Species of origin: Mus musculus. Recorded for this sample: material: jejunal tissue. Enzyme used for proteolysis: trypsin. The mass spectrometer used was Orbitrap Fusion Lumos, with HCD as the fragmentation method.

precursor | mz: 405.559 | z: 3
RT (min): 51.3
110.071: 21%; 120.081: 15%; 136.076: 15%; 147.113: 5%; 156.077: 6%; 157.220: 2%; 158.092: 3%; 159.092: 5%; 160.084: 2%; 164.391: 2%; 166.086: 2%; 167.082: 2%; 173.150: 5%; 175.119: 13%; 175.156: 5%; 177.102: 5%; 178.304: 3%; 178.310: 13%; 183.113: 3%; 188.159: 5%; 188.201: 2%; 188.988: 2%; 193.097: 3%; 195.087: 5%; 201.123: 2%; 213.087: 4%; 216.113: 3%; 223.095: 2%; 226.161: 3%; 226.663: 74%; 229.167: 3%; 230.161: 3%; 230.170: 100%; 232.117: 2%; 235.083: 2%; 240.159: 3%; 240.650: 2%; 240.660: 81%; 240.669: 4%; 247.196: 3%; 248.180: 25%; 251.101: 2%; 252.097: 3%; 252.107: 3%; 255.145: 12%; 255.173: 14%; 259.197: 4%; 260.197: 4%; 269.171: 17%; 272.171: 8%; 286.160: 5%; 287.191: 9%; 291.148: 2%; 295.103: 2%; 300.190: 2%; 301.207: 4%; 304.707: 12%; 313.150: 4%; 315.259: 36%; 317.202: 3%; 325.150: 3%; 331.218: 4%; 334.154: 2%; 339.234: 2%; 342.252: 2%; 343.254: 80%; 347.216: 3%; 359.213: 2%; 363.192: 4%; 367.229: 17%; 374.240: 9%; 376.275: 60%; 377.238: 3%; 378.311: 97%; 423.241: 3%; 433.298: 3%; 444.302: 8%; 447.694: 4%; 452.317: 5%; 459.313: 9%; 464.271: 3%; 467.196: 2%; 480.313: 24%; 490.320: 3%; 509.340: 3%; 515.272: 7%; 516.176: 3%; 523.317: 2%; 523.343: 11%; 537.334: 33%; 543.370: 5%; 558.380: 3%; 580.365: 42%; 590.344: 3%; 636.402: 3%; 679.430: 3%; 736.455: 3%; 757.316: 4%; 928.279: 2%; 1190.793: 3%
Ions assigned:
| m/z | ion |
|---|---|
| 175.119 | y1 |
| 272.171 | y2 |
| 515.272 | y4 |
| 343.254 | b1 |
| 480.313 | b2 |
| 240.660 | b2^2 |
| 537.334 | b3 |
| 269.171 | b3^2 |
| 158.092 | y1-NH3 |
| 255.145 | y2-NH3 |
| 315.259 | a1 |
| 452.317 | a2 |
| 509.340 | a3 |
| 110.071 | imm(H) |
| 136.076 | imm(Y) |
| 159.092 | imm(W) |
| 230.170 | whole tag |
Best match: [TMT6plex]-LHGYGWPR (prob. 0.95)
Modified residues: a TMT 6/10/11-plex tag on the N-terminus
Monoisotopic mass: 1213.6559 Da
Share of listed intensity explained: 42%
Backbone bonds with an ion: 6 of 7
Protein: Peroxisomal bifunctional enzyme (Ehhadh, Q9DBM2)
Location: 646-653
Species: Mus musculus
Measured neutral mass: 1213.655 Da
Termini: one end was not made by the enzyme